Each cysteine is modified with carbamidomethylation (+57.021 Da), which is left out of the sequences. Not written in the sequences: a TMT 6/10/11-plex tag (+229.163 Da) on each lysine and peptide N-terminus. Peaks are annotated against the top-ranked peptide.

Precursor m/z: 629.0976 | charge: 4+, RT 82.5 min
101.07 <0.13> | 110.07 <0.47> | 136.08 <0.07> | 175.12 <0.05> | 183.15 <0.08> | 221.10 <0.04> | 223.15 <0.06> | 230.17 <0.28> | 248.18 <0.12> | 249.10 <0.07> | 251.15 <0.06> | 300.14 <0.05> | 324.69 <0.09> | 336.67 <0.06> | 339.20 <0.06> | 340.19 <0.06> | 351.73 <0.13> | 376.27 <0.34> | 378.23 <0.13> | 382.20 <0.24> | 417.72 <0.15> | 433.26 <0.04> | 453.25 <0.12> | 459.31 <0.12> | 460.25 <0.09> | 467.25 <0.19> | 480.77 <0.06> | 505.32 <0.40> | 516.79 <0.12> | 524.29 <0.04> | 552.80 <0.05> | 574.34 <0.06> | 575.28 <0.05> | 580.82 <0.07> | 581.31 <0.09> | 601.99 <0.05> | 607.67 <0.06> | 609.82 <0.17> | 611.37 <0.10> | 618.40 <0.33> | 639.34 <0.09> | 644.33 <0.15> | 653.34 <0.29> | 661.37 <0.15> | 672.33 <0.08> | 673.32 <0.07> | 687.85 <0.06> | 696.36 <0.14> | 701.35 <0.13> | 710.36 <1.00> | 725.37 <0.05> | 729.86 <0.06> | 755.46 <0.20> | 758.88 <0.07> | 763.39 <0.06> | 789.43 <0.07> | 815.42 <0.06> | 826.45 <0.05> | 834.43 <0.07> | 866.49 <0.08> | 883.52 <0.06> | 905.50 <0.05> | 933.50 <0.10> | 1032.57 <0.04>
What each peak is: y1 +K (376.27), y2 +E (505.32), y3 +L (618.40), y4 +H (755.46), y4 2+ (378.23), y5 +Q (883.52), b2 2+ +KD (351.73), b4 2+ +EE (480.77), b5 2+ +S (524.29), b6 2+ +G (552.80), b7 2+ +G (581.31), b8 2+ +G (609.82), b9 2+ +S (653.34), b10 2+ +N (710.36), b11 2+ +P (758.88), b12 2+ +L (815.42), y5-NH3 (866.49), y5-H2O 2+ (433.26), b9-H2O 2+ (644.33), b10-H2O 2+ (701.35), int HL-CO (223.15), int HL (251.15), int PLQ (339.20), imm Q (101.07), imm H (110.07), whole tag (230.17)
Best candidate: KDEESGGGSNPLQHLEK at M+1 - very likely, 90%
Elemental formula: C99[13C]12H181N26[15N]3O36
Theoretical neutral mass: 2511.3538 Da
Explained intensity: 60%
Backbone bonds with an ion: 14 of 16
Order not shown by the fragments: K1-D2
Probably co-isolated: RFDDAVVQSDM[+15.9949]K/3 at m/z 629.00, with y4 (725.37), b4 (763.39), b5 (834.43), b6 (933.50), b7 (1032.57)

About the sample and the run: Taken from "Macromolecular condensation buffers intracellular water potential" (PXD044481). Organism of origin: Mus musculus. The sample: material: primary lung fibroblasts; tmt channels: control, hypoosmotic, hyperosmotic, low temperature, high temperature (duplicates) mixed in one run. The sample was digested using trypsin. Acquired on Q Exactive with HCD.